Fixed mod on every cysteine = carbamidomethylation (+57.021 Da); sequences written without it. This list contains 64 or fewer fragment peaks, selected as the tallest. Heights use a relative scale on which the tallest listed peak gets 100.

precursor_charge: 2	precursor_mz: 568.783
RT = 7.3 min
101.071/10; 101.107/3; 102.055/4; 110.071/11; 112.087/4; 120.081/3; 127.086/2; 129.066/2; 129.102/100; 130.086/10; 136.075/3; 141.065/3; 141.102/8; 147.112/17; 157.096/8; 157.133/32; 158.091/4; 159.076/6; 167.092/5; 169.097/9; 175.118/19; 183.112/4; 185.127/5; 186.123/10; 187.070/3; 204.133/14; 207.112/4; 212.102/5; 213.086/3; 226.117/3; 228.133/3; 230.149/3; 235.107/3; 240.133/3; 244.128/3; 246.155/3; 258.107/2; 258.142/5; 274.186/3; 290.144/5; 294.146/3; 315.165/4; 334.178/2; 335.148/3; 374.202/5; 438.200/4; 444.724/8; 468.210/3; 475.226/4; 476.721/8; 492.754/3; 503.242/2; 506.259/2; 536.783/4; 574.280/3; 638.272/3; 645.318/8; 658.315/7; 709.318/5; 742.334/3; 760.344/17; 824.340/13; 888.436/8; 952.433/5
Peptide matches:
* AIKDAAEGSM(ox)K (0.99)
PTMs: oxidation on M10
Share of listed intensity explained: 59%
Bond coverage: 7 of 10
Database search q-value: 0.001
Precursor neutral mass: 1135.551 Da
Interpreted peaks: {"y1-H2O": 129.102, "a2": 157.133, "y8-CH4SO": 760.344, "y1": 147.112, "y8": 824.340, "y1-NH3": 130.086, "y9-CH4SO^2+": 444.724, "y9^2+": 476.721, "y7-CH4SO": 645.318, "y9-CH4SO": 888.436, "y7": 709.318, "y9": 952.433, "b2": 185.127, "y4-CH4SO": 374.202, "imm E": 102.055, "int KDA": 315.165, "y4": 438.200, "prec-CH4SO^2+": 536.783, "y6": 638.272, "y2-CH4SO": 230.149, "imm K": 101.107, "y2": 294.146, "y6-CH4SO": 574.280, "y9-NH3^2+": 468.210, "int DAA": 258.107, "y5-CH4SO": 503.242}

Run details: Protease: trypsin. Mass spectrometer Q Exactive HF, fragmentation HCD.